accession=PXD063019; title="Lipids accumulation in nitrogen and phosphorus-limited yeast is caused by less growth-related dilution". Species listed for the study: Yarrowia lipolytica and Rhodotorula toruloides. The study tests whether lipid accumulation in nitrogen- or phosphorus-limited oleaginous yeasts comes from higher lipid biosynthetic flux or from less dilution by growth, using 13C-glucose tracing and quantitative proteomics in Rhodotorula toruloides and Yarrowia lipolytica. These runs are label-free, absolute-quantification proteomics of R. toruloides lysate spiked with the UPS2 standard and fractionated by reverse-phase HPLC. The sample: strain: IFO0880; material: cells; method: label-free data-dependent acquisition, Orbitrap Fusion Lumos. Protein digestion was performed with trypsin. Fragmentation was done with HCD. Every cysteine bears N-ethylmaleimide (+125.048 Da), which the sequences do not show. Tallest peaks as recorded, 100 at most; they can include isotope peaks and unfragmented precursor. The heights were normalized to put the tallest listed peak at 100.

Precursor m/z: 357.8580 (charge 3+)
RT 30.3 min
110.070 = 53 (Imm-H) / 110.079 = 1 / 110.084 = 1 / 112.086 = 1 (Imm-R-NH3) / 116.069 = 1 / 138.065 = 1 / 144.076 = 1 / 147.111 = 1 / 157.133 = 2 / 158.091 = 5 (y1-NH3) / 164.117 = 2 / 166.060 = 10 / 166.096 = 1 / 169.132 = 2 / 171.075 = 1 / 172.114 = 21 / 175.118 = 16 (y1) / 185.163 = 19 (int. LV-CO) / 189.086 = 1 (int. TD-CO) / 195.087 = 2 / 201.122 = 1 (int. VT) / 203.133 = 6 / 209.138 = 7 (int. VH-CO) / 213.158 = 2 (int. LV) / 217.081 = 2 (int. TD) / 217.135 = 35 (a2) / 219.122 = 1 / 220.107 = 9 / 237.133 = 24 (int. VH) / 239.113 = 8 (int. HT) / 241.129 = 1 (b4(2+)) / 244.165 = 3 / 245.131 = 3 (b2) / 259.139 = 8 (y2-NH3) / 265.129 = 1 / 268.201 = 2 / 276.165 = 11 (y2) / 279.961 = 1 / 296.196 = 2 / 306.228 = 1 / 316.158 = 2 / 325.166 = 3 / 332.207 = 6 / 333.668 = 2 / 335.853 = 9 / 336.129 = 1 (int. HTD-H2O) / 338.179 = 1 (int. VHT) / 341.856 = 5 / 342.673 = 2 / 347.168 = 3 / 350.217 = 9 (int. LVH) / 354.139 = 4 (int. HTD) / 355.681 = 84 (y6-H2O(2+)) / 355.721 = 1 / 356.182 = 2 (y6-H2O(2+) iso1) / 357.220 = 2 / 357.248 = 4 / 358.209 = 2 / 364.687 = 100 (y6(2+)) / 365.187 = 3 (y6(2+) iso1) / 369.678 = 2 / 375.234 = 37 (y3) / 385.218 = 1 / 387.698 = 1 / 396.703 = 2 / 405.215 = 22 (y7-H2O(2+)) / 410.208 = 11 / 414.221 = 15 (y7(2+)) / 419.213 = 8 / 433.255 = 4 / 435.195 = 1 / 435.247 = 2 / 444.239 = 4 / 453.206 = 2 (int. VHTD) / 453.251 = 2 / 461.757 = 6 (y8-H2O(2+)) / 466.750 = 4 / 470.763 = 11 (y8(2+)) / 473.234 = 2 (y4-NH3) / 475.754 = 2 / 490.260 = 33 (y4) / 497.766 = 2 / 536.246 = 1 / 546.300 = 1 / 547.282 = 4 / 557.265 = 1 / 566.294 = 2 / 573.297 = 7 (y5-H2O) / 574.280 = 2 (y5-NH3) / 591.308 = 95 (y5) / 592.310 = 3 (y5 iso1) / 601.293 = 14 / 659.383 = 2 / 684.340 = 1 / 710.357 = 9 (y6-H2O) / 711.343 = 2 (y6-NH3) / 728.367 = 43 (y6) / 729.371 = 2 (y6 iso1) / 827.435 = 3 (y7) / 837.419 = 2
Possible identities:
1. MLVHTDVTR (0.99)
Modified residues: none
Calculated mass: 1070.5543 Da
Precursor error: -2.0 ppm
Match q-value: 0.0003
Observed mass: 1070.552 Da